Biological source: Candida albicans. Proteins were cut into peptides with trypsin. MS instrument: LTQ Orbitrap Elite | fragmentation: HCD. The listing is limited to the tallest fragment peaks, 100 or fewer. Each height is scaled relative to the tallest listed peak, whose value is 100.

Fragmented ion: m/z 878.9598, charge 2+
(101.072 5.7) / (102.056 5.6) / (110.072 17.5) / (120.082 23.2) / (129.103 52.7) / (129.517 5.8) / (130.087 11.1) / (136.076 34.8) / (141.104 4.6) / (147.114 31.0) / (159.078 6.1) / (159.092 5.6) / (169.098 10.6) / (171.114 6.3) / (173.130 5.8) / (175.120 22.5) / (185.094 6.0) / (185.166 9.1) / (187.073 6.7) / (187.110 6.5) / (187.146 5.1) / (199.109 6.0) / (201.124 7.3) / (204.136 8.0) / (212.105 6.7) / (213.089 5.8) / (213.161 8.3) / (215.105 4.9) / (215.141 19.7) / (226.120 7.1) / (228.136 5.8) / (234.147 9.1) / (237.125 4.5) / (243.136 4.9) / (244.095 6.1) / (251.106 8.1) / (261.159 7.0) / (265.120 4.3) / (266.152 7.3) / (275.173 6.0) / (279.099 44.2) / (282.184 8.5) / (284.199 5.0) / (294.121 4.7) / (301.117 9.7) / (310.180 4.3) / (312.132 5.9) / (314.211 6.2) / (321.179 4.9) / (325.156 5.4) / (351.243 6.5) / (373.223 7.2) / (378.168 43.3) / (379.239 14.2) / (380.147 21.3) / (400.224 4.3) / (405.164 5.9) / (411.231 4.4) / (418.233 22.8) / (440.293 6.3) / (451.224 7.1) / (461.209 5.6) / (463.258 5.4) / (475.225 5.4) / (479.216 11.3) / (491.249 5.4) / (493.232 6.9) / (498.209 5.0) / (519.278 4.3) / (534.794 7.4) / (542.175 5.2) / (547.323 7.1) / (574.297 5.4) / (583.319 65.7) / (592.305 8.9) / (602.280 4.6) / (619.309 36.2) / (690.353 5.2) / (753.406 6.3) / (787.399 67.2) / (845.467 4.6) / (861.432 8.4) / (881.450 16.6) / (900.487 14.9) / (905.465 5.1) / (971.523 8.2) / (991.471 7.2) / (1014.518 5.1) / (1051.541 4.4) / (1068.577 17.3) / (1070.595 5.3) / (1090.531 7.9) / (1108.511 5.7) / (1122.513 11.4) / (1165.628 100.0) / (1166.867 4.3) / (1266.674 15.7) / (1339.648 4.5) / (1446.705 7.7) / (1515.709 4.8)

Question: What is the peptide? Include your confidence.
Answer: YDVITPPALPAPNSSSK
Confidence in the match: strong, 90%

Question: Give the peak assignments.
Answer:
129.103 y1-H2O
130.087 y1-NH3
136.076 imm. Y
141.104 internal PA-CO
147.114 y1
169.098 internal PA
171.114 internal TP-CO
185.166 internal VI-CO
187.110 internal DV-CO
187.146 internal IT-CO
199.109 internal TP
212.105 internal PN
213.161 internal VI
215.105 internal DV
215.141 internal IT
234.147 y2
251.106 a2
266.152 internal PPA
279.099 b2
282.184 internal PAL
314.211 internal VIT
321.179 y3
378.168 b3
379.239 internal PPAL
463.258 a4
491.249 b4
534.794 y11++
574.297 b5-H2O
583.319 y12++
592.305 b5
602.280 y6-NH3
619.309 y6
690.353 y7
787.399 y8
900.487 y9
971.523 y10
1051.541 y11-NH3
1068.577 y11
1165.628 y12
1266.674 y13